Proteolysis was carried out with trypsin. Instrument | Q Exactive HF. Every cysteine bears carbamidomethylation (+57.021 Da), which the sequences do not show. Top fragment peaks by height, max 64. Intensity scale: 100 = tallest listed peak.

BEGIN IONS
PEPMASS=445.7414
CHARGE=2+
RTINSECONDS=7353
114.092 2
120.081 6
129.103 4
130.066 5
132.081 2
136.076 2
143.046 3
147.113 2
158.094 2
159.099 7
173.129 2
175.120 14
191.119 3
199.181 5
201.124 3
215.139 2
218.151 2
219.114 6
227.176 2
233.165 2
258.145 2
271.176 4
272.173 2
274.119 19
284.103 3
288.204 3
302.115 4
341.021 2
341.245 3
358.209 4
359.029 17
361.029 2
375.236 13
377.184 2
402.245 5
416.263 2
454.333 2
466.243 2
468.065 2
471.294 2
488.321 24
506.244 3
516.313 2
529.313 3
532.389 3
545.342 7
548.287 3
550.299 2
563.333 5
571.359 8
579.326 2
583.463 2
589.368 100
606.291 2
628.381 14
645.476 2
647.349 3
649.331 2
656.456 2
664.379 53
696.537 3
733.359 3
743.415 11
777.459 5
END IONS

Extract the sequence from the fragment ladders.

The precursor ion at m/z 445.7414 carries charge 2+, so its neutral mass is 889.468 Da.

Beginning at water plus a proton (19.018), read the y ions from the C-terminus:
y1 175.120: +156.102 = R
y2 288.204: +113.084 = L/I
y3 375.236: +87.032 = S
y4 488.321: +113.085 = L/I
y5 589.368: +101.047 = T
MH+ - last y ion: 301.11 = maybe D + W; order not shown

Reading, N- to C-terminus: [301.11]TLSLR (unresolved stretches are given as masses). L = Leu or Ile.

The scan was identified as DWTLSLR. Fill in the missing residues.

DW weighs 301.106, for the gap of 301.11.
The whole peptide comes to 889.466 Da, against 889.468 measured.

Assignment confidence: confident
Peak identities:
y1	175.120
y2	288.204
y3	375.236
y4	488.321
y5	589.368
b2	302.115
y1-NH3	158.094
y2-NH3	271.176
y3-NH3	358.209
y4-NH3	471.294
y5-H2O	571.359
b2-H2O	284.103
a2	274.119
int LS-CO	173.129
int LS	201.124
int TL	215.139